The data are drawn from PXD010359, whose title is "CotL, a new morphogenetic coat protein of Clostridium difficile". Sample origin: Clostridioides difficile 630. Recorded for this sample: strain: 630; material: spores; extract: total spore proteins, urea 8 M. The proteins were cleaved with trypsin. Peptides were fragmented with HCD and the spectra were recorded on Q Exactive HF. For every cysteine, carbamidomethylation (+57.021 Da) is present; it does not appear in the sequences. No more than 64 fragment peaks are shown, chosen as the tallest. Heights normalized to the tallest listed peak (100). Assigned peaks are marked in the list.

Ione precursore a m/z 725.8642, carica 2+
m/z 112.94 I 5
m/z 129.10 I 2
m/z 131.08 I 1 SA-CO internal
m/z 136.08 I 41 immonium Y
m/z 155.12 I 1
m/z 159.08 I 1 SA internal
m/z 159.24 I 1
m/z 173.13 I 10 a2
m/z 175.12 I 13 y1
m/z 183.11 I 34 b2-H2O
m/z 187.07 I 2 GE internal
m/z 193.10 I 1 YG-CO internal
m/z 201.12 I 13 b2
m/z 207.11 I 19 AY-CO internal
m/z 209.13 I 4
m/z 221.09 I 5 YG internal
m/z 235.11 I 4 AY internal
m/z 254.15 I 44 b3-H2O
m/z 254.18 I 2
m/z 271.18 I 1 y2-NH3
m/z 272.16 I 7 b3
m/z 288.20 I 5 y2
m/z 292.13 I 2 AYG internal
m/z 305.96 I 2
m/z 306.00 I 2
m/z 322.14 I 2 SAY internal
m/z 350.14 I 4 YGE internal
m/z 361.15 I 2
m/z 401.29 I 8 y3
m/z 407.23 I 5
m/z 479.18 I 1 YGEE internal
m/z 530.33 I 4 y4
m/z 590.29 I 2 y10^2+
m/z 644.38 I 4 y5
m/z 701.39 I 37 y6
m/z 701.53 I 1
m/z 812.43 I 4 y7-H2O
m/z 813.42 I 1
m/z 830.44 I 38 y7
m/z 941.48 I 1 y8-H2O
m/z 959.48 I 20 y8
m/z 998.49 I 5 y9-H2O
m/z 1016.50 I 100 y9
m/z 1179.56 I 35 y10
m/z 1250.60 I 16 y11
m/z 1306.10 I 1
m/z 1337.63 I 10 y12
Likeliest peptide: LSAYGEEGNEIIR [0.99]
Molecular formula: C62H99N17O23
Calculated mass: 1449.7100 Da
Backbone bonds with an ion: 12 of 12
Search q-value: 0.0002
Protein match: Uncharacterized protein (CD630_05890, Q189D4)
Residues: 469-481
Species: Clostridioides difficile
Stretches of unproven order: none